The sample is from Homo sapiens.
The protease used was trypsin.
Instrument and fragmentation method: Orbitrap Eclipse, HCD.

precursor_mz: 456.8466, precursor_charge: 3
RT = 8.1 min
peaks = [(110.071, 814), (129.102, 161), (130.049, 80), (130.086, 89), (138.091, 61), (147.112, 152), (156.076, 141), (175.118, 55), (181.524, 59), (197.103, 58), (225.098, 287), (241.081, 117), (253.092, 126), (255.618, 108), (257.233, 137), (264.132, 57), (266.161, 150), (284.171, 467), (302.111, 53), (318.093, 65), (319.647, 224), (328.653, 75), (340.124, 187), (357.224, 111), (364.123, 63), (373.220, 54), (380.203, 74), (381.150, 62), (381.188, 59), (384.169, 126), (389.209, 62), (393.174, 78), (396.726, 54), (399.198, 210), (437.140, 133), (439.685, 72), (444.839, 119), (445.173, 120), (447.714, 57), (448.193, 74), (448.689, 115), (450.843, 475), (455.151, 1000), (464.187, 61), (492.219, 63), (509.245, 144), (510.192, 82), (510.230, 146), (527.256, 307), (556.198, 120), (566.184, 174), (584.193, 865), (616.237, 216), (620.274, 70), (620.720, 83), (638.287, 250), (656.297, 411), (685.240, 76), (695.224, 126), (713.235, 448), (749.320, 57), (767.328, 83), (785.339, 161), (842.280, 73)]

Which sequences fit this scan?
{"HSDDEEEQDHK": "almost certain, 99%"}

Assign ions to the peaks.
147.112	y1
284.171	y2
399.198	y3
527.256	y4
264.132	y4^2+
656.297	y5
328.653	y5^2+
785.339	y6
393.174	y6^2+
616.237	y10^2+
225.098	b2
340.124	b3
455.151	b4
584.193	b5
713.235	b6
842.280	b7
129.102	y1-H2O
130.086	y1-NH3
266.161	y2-H2O
381.188	y3-H2O
509.245	y4-H2O
510.230	y4-NH3
255.618	y4-NH3^2+
638.287	y5-H2O
319.647	y5-H2O^2+
767.328	y6-H2O
384.169	y6-H2O^2+
448.689	y7-H2O^2+
437.140	b4-H2O
566.184	b5-H2O
695.224	b6-H2O
197.103	a2
556.198	a5
685.240	a6
450.843	p-H2O^3+
253.092	internal DH
318.093	internal SDD
381.150	internal QDH
510.192	internal EQDH
110.071	H immonium

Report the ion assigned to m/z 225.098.
The ion at m/z 225.098 is b2, corresponding to the first 2 residues (HS), charge 1+.

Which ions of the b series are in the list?
b2, b3, b4, b5, b6 and b7.